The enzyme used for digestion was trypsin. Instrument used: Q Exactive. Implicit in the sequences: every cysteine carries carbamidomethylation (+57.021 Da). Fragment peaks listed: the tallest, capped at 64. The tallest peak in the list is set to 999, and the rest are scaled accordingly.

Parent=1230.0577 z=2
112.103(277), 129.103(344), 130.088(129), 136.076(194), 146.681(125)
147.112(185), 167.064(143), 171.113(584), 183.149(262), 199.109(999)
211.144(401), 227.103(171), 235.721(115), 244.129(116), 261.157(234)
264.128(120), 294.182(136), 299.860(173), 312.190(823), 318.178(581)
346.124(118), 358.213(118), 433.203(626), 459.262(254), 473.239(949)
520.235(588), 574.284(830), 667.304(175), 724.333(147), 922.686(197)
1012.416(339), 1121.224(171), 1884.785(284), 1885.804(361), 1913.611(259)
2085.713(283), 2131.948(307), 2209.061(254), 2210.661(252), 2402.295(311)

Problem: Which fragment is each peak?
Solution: 199.11 [b2] | 473.24 [internal-PLFD] | 574.28 [b5] | 312.19 [b3] | 433.20 [y4] | 520.24 [y5] | 171.11 [a2] | 318.18 [y3] | 211.14 [internal-PL] | 1885.80 [y17] | 129.10 [y1-H2O] | 1012.42 [y9] | 183.15 [internal-PL-CO] | 459.26 [b4] | 261.16 [y2] | 136.08 [immonium Y] | 147.11 [y1] | 667.30 [y6] | 227.10 [internal-PE] | 294.18 [b3-H2O] | 130.09 [y1-NH3] | 358.21 [internal-PLF] | 346.12 [internal-DTE] | 244.13 [y2-NH3]

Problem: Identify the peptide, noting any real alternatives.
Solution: TPLFDPEAGWGYIDTEFSN[Deamidated]GNK
Est. probability: 99%

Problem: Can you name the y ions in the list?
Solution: y1, y2, y3, y4, y5, y6, y9 and y17.